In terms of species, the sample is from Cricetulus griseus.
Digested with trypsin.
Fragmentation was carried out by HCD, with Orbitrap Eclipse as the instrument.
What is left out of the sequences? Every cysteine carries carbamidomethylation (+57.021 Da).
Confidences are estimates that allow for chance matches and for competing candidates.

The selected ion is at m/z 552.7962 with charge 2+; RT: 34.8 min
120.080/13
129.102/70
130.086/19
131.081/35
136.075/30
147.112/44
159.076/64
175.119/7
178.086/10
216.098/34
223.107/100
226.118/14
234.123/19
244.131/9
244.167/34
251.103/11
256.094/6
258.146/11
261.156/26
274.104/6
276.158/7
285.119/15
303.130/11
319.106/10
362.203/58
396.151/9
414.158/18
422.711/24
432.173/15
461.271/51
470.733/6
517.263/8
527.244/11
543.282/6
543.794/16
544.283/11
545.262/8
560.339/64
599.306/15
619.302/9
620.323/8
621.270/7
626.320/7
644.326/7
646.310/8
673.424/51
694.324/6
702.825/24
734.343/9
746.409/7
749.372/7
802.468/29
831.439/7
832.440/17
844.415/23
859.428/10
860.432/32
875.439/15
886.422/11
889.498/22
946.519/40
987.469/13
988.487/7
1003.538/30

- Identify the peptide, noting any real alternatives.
  TGGSEIVVTNK - 0.99

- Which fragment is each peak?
  y1	147.112
y2	261.156
y3	362.203
y4	461.271
y5	560.339
y6	673.424
y7	802.468
y8	889.498
y9	946.519
y10	1003.538
b2	159.076
b3	216.098
b4	303.130
b5	432.173
b7	644.326
y1-H2O	129.102
y1-NH3	130.086
y2-NH3	244.131
b4-H2O	285.119
b5-H2O	414.158
b6-H2O	527.244
b7-H2O	626.320
a2	131.081
precursor-H2O 2+	543.794
precursor-NH3 2+	544.283
internal-GSE-H2O	256.094
internal-GSE	274.104

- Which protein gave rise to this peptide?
  HECT-type E3 ubiquitin transferase (I79_000157, G3GRK8), residues 832 to 842; number of other genes with the same peptide: 2.

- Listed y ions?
  y1, y2, y3, y4, y5, y6, y7, y8, y9 and y10.